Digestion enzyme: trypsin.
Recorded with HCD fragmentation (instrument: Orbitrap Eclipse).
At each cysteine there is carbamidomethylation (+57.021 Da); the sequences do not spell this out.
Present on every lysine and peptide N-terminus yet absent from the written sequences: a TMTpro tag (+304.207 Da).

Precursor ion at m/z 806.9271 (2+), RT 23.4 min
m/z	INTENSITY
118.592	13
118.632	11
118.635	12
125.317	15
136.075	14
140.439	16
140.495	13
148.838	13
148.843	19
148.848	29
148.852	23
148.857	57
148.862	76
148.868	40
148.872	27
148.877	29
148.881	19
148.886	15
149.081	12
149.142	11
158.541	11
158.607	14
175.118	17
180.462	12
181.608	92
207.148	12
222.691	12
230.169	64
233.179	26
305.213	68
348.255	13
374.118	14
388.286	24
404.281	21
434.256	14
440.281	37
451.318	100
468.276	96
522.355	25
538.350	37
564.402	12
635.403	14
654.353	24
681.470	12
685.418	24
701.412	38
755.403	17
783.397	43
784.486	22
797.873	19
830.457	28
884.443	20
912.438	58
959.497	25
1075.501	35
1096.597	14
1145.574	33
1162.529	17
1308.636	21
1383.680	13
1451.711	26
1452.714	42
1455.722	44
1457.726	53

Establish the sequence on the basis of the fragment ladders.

Precursor m/z 806.9271 at 2+ works out to 1611.840 Da neutral mass.

y series, C-terminal end first, starting from the mass of water plus a proton (19.018):
y1 451.318: +432.300 = K(+304.21)
y2 538.350: +87.032 = S
y3 701.412: +163.062 = Y
y4 830.457: +129.045 = E
y5 959.497: +129.040 = E
y6 1145.574: +186.077 = W
Interval from the last y ion to the full peptide (MH+): 467.27 = Y with the terminal +304.21

b series, read from the N-terminus, beginning at a proton (1.007):
b1 468.276: +467.269 = Y with the terminal +304.21
b2 654.353: +186.077 = W
b3 783.397: +129.044 = E
b4 912.438: +129.041 = E
b5 1075.501: +163.063 = Y
b6 1162.529: +87.028 = S
How far from the last b ion to MH+ minus water? 432.31 = K(+304.21)

The peptide that matches is YWEEYSK, with a calculated mass of 1611.843 Da.

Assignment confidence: near certain, 99%
Fragment annotation: 451.318 y1 +K | 538.350 y2 +S | 701.412 y3 +Y | 830.457 y4 +E | 959.497 y5 +E | 1145.574 y6 +W | 468.276 b1 +Y | 654.353 b2 +W | 783.397 b3 +E | 912.438 b4 +E | 1075.501 b5 +Y | 1162.529 b6 +S | 440.281 a1 | 755.403 a3 | 884.443 a4 | 136.075 Imm-Y | 305.213 intact tag